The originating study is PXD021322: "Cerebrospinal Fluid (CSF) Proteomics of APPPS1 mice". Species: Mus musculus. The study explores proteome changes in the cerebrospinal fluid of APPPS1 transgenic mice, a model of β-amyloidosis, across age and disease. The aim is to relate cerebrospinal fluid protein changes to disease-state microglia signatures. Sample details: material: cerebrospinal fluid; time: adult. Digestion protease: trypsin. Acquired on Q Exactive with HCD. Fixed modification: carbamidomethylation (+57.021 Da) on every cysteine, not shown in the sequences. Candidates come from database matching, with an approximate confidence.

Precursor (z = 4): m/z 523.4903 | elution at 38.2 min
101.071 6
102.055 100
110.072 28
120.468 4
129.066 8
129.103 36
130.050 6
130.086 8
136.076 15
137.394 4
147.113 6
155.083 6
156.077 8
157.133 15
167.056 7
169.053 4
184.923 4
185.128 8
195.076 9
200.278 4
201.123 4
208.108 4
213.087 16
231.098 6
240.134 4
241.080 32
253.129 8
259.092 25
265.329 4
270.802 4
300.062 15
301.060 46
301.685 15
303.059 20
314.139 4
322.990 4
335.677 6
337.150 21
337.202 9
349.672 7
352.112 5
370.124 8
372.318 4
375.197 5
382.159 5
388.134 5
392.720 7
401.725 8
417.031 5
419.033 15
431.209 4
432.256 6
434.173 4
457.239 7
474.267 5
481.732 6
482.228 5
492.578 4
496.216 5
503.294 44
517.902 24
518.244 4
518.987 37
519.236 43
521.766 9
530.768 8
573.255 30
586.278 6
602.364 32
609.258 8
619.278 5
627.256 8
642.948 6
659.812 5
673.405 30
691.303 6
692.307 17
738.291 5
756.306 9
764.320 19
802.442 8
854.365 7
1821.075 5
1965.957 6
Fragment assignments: 101.071 -> a1 | 102.055 -> imm(E) | 129.103 -> y1-18 | 130.086 -> y1-17 | 147.113 -> y1 | 241.080 -> b2-17 | 301.685 -> y5^2 | 337.202 -> y6^2 | 370.124 -> b3-17 | 388.134 -> int. EEE | 392.720 -> y7-18^2 | 401.725 -> y7^2 | 432.256 -> y3 | 457.239 -> y8-18^2 | 503.294 -> y4 | 518.987 -> parent-18^4 | 519.236 -> parent-17^4 | 521.766 -> y9-18^2 | 530.768 -> y9^2 | 586.278 -> y10-18^2 | 602.364 -> y5 | 627.256 -> b5-17 | 659.812 -> y11^2 | 673.405 -> y6 | 756.306 -> b6-17 | 802.442 -> y7
Sequence: QEEKEEEEEEEAVAREK (prob. 0.99)
Modifications: none | Elemental formula: C84H135N23O39 | Precursor mass error: +1.6 ppm | Share of listed intensity explained: 48% | Organism: Mus musculus | Order taken from the database: Q1-E6, R15-E16